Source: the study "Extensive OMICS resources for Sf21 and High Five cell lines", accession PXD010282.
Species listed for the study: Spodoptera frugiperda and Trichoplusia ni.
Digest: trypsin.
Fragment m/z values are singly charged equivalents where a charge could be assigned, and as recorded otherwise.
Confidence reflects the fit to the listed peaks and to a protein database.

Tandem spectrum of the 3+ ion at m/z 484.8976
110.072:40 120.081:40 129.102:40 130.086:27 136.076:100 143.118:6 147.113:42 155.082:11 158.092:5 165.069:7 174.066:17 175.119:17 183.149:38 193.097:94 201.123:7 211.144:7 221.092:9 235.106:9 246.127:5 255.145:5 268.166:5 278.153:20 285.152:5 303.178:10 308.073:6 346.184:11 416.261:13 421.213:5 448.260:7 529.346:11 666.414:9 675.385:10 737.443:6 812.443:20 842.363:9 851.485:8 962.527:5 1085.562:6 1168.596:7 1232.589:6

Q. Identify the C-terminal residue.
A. K, that is, lysine.

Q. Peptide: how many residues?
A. 12 amino acid residues.

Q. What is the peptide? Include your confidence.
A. GYM[Oxidation]C[Carbamidomethyl]IHNLGIMK
Certainty: almost certain, 99%
Other possibilities: -

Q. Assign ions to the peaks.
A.
147.113  y1
278.153  y2
448.260  y4
675.385  y6
812.443  y7
1085.562  y9
1232.589  y10
221.092  b2
129.102  y1-H2O
130.086  y1-NH3
1168.596  y10-CH4SO
193.097  a2
308.073  internal M[Oxidation]C[Carbamidomethyl]
110.072  Imm-H
136.076  Imm-Y